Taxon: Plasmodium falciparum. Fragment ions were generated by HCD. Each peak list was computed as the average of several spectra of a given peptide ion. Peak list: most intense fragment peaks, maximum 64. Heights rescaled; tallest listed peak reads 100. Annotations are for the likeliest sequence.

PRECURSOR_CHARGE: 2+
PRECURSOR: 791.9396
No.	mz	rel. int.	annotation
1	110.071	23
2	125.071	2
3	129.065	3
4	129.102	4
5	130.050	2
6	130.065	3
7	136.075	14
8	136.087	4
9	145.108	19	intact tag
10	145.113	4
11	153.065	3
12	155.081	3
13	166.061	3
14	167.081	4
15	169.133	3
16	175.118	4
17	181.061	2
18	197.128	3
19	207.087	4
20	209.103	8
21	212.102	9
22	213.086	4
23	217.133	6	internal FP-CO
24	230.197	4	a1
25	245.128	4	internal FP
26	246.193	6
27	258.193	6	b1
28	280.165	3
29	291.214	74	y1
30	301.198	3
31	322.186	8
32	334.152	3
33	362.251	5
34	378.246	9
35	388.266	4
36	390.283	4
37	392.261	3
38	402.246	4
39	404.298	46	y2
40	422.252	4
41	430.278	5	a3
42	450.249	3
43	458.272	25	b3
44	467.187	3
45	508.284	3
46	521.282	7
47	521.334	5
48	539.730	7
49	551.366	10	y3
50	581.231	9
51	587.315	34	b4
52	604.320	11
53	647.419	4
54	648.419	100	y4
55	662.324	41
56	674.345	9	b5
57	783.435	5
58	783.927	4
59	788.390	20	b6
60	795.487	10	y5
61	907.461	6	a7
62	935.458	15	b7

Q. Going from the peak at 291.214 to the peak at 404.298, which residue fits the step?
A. The two peaks differ by 113.084; this matches leucine or isoleucine (L/I), residue mass 113.084.

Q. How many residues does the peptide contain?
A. Length: 11 residues.

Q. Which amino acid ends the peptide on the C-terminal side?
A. K = lysine.

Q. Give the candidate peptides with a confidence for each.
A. (+144.10)-IAEESNFPFIK(+144.10)
P(correct): 0.99

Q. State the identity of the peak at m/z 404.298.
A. The ion observed at m/z 404.298 is y2. It represents the last 2 residues (IK), charge 1+.

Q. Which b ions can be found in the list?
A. b1, b3, b4, b5, b6 and b7.

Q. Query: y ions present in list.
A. y1, y2, y3, y4 and y5.